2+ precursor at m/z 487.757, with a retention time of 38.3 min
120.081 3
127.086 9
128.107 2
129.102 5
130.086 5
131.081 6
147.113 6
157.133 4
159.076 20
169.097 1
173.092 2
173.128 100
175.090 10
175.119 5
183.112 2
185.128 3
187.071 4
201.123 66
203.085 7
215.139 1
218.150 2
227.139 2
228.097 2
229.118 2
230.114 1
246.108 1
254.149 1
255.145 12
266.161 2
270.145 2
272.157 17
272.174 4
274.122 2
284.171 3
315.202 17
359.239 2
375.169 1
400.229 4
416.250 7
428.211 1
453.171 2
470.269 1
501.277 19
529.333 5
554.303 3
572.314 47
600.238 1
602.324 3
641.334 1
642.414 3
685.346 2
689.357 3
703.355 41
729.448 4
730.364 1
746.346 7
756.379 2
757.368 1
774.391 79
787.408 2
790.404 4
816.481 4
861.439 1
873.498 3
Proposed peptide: SLAMATQPR (confidence 0.99)
Elemental formula: C40H71N13O13S | Share of listed intensity explained: 67% | Cleavages seen: 7 of 8 | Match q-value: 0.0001 | Measured neutral mass: 973.499 Da | Stretches of unproven order: S1-L2
Explained peaks: 157.133 int. LA-28; 173.092 int. AT; 173.128 a2; 175.090 int. AM-28; 175.119 y1; 183.112 b2-18; 185.128 int. LA; 201.123 b2; 203.085 int. AM; 230.114 int. TQ; 254.149 b3-18; 255.145 y2-17; 272.157 b3; 272.174 y2; 274.122 int. AMA; 375.169 int. AMAT; 400.229 y3; 501.277 y4; 554.303 y5-18; 572.314 y5; 756.379 y7-18; 757.368 y7-17; 774.391 y7
Probable co-eluting peptide: TGSSLITPAK [z=2] - 147.113 y1; 159.076 b2; 218.150 y2; 246.108 b3; 315.202 y3; 416.250 y4; 529.333 y5; 642.414 y6; 729.448 y7; 816.481 y8; 873.498 y9

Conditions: Sample from Marchantia polymorpha. Digestion enzyme: trypsin. Instrument used: Orbitrap Exploris 480. Fragmentation used: HCD.